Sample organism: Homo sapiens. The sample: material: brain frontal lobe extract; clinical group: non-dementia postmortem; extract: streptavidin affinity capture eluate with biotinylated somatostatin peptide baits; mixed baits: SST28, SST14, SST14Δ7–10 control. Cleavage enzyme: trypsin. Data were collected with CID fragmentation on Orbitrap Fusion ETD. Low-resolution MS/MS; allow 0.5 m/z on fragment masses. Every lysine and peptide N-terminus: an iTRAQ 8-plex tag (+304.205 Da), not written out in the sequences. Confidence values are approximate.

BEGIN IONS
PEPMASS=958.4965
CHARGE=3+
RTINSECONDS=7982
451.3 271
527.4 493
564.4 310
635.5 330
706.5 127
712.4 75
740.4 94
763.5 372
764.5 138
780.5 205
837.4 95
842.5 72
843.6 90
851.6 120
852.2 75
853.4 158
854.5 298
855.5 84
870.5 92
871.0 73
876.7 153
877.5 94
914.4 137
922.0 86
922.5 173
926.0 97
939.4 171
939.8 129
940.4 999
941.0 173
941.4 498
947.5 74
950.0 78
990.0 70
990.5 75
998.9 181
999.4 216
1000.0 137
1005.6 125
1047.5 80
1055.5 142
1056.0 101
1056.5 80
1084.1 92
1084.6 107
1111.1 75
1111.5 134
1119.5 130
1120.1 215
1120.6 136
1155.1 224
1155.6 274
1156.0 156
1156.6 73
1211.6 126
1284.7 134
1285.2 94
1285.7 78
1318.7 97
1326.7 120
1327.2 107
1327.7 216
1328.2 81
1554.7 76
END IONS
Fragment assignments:
y1 451.3
y2 564.4
y3 635.5
y4 706.5
b12-H2O²⁺ 712.4
y5 763.5
y5 isotope 764.5
b5 780.5
y14²⁺ 853.4
b15²⁺ 871.0
y6 876.7
b16-H2O²⁺ 926.0
y16²⁺ 939.4
y17²⁺ 990.0
b17²⁺ 999.4
y7 1005.6
b18²⁺ 1056.0
b19²⁺ 1084.6
b20-H2O²⁺ 1111.1
b8 1111.5
b20²⁺ 1120.1
b21²⁺ 1155.6
b13 1554.7
What it could be:
1. AFSAVDTDGN[+0.9840]GTIN[+0.9840]AQELGAALK (toss-up)
2. AFSAVDTDGN[+0.9840]GTINAQ[+0.9840]ELGAALK (long shot)
3. AFSAVDTDGN[+0.9840]GTINAQELGAALK via the M+1 peak (long shot)
Neutral mass: 2872.468 Da